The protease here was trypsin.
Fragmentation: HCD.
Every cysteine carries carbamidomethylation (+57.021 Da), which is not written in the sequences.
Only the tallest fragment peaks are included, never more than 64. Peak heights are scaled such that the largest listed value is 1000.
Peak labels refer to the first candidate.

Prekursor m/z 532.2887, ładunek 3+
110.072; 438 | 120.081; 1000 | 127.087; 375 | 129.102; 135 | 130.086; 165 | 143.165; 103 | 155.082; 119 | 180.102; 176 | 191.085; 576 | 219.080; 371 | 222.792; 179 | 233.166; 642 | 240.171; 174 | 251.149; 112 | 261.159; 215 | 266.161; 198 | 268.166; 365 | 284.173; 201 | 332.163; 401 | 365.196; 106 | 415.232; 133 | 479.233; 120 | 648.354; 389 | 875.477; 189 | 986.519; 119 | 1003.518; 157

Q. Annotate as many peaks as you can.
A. 284.173 = y2 +HK, 648.354 = y5 +NHL, 875.477 = y7 +NI, 219.080 = b2 +M[+15.9949]A, 332.163 = b3 +I, 479.233 = b4 +F, 129.102 = y1-H2O, 130.086 = y1-NH3, 266.161 = y2-H2O, 986.519 = y8-NH3, 155.082 = b2-CH4SO, 268.166 = b3-CH4SO, 415.232 = b4-CH4SO, 191.085 = a2, 233.166 = internal IF-CO, 251.149 = internal HL, 261.159 = internal IF, 110.072 = immonium H, 120.081 = immonium F

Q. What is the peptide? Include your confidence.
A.
#1 M[+15.9949]AIFIQNINHLHK (prob. 0.99)